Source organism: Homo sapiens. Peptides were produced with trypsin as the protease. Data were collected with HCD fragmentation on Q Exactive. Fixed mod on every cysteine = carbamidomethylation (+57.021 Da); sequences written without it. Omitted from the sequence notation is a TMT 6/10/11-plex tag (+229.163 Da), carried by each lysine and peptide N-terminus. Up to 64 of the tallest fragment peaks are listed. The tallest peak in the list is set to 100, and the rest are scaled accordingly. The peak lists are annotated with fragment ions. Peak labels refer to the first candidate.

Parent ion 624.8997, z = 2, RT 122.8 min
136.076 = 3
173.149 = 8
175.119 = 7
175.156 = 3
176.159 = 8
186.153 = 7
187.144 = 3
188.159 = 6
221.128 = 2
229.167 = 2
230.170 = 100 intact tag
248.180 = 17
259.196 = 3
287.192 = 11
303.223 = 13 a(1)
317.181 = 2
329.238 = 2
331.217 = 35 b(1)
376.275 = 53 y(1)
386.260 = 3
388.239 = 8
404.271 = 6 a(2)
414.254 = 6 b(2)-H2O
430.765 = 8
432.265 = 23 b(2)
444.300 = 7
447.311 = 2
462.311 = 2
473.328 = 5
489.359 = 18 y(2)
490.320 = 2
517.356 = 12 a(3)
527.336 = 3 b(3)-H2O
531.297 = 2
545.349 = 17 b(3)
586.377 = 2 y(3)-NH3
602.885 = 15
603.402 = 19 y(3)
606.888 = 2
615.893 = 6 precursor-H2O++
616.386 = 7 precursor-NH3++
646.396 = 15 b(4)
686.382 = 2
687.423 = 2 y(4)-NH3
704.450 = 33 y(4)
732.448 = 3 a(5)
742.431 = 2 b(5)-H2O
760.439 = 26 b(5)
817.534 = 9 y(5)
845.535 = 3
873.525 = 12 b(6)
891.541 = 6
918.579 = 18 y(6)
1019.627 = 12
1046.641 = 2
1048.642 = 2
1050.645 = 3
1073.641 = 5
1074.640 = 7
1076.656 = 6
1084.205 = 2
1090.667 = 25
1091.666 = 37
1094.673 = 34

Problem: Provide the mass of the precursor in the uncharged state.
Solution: The m/z less the proton mass (1.00728), all multiplied by 2, is 1247.785 Da.

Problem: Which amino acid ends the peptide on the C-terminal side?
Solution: K (lysine).

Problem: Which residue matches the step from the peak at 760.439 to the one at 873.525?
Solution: They sit 113.086 apart, and that matches leucine or isoleucine (L/I) (residue mass 113.084).

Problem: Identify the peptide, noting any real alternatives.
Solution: TTITNLK
Probability correct: 99%

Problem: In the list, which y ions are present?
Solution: y1, y2, y3, y4, y5 and y6.

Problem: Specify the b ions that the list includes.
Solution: b1, b2, b3, b4, b5 and b6.

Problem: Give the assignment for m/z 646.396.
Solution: At m/z 646.396 the ion is b(4), which denotes the first 4 residues (TTIT), charge 1+.